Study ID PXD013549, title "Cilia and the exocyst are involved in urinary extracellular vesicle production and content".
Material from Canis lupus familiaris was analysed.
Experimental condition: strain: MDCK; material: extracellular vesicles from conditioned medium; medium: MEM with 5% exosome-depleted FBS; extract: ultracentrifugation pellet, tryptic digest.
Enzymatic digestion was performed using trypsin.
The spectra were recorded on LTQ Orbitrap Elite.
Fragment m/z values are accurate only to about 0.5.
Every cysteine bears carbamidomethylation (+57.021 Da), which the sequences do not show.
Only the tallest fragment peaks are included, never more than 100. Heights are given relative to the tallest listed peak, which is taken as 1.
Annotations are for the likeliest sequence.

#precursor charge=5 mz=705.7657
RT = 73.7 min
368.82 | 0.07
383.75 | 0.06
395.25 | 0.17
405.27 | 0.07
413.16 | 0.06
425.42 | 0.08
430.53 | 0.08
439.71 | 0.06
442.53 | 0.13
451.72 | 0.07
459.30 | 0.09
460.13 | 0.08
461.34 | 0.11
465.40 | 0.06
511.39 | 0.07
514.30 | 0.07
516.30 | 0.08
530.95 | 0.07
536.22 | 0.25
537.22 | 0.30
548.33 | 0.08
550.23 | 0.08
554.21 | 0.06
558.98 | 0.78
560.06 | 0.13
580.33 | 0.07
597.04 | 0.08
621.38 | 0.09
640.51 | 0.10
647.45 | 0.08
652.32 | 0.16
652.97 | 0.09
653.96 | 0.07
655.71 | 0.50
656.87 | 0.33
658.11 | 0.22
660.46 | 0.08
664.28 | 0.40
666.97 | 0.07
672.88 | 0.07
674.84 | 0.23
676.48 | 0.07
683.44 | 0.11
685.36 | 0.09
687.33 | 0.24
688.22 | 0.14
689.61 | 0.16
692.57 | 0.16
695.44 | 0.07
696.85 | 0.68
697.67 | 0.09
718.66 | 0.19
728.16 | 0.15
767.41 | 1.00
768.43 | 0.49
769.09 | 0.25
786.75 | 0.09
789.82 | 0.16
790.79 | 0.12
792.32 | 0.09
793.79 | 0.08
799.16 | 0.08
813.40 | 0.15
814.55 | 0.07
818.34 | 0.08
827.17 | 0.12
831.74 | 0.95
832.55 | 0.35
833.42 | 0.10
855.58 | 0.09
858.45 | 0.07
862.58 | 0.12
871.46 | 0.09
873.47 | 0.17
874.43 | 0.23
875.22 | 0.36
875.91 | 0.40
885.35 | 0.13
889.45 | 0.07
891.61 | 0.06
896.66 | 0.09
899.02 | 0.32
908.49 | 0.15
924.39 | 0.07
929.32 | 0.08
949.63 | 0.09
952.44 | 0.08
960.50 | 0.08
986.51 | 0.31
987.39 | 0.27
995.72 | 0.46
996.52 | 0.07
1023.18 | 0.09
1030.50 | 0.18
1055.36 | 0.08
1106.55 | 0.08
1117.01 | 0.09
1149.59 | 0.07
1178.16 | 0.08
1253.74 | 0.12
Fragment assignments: [(451.72, "y8^2+"), (1030.50, "y10"), (995.72, "y19^2+"), (891.61, "b8"), (558.98, "b11^2+"), (655.71, "b13^2+"), (875.22, "b26^3+"), (899.02, "b27^3+"), (813.40, "y7-18"), (874.43, "b8-17"), (664.28, "b6 or y19^3+"), (873.47, "b17^2+ or b8-18"), (814.55, "y7-18 iso1")]
Candidate sequences:
- NLVLHSARPGAPPPQPLDLQHGAQAGANTRPCPS [high]
Chemical formula: C151H242N50O46S
Theoretical neutral mass: 3523.7855 Da
Backbone bonds with an ion: 7 of 33
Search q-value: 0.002
Protein match: Basement membrane-specific heparan sulfate proteoglycan core protein (A0A8C0RWF7)
Species: Canis lupus
Precursor neutral mass: 3523.792 Da
Residues whose order the peaks leave open: N1-R8, P9-A11, P14-Q15, P16-Q24, A25-G26, N28-S34